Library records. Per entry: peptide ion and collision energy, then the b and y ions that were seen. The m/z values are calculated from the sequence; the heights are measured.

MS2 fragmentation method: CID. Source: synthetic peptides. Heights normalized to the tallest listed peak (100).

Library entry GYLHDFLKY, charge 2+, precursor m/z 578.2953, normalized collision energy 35
182.081 3 y1
221.092 4 b2
293.635 2 b5²⁺
310.176 12 y2
334.176 2 b3
411.711 12 y6²⁺
423.260 2 y3
468.253 23 y7²⁺
471.235 6 b4
487.758 22 b8²⁺
549.785 3 y8²⁺
570.329 10 y4
586.262 6 b5
685.356 12 y5
733.330 10 b6
822.414 24 y6
846.414 100 b7
935.499 6 y7
974.509 10 b8

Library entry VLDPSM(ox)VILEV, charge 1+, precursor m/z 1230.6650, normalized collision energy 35
659.307 13 b6
758.375 23 b7
871.459 51 b8
903.486 19 y8
984.543 54 b9
1018.513 7 y9
1113.586 100 b10

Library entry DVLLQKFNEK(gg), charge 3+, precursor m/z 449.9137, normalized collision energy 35
215.103 13 b2
261.156 2 y1
328.187 7 b3
390.198 3 y2
422.750 1 b7²⁺
441.271 5 b4
479.771 1 b8²⁺
504.241 1 y3
510.777 22 y7²⁺
567.319 100 y8²⁺

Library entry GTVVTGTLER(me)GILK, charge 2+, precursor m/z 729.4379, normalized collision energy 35
258.145 10 b3
260.197 21 y2
357.213 7 b4
373.281 2 y3
421.777 5 y7²⁺
430.302 15 y4
458.261 10 b5
472.300 7 y8²⁺
500.811 15 y9²⁺
515.282 4 b6
543.301 7 b11²⁺
551.335 60 y10²⁺
599.843 6 b12²⁺
600.419 93 y5
616.330 5 b7
650.403 23 y12²⁺
656.385 5 b13²⁺
842.546 29 y7
858.457 7 b9
943.594 28 y8
1000.615 91 y9
1028.573 16 b10
1085.595 14 b11
1101.663 100 y10
1198.679 80 b12
1200.731 29 y11
1299.799 1 y12
1311.763 52 b13

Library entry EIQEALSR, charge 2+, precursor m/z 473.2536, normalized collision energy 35
175.119 8 y1
243.134 7 b2
262.151 100 y2
352.190 29 y6²⁺
371.193 5 b3
375.235 69 y3
446.272 53 y4
500.235 2 b4
571.272 4 b5
575.315 52 y5
684.356 5 b6
703.373 25 y6
771.388 2 b7